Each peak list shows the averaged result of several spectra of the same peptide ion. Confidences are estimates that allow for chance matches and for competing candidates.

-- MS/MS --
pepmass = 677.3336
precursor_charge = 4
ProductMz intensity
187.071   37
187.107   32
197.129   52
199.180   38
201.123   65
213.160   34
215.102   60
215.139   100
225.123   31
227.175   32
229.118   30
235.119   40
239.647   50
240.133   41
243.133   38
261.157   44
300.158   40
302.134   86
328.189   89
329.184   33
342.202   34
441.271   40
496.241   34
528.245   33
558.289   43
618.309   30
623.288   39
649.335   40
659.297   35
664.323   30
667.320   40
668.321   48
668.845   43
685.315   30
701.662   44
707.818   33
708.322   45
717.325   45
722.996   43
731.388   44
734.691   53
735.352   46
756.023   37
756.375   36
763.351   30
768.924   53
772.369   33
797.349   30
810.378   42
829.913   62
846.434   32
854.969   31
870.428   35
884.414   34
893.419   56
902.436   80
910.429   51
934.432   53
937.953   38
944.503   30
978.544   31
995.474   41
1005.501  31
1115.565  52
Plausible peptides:
1. VDILVNNAGGGGPKPFDM(ox)PM(ox)ADFRR: 90%
Modifications: oxidation on M18 and oxidation on M20; Molecular formula: C117H184N34O36S2; Theoretical neutral mass: 2705.3054 Da; Backbone bonds with an ion: 10 of 24; Protein: 7alpha-hydroxysteroid dehydrogenase (hdhA, P0AET8); Position in protein: 89-113; Taxon: Escherichia coli
Marked peaks:
187.107	a2
215.102	b2
239.647	y3²⁺
328.189	b3
342.202	int. DIL
441.271	b4
496.241	y8-CH4SO²⁺
528.245	y8²⁺
623.288	y17³⁺
659.297	y10²⁺
707.818	y11²⁺
708.322	y11²⁺+i
722.996	y20³⁺
756.023	y21³⁺
763.351	y12-NH3²⁺
768.924	b16²⁺
902.436	y17-CH4SO²⁺
934.432	y17²⁺

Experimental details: In terms of species, the sample is from Escherichia coli. Fragmentation by HCD.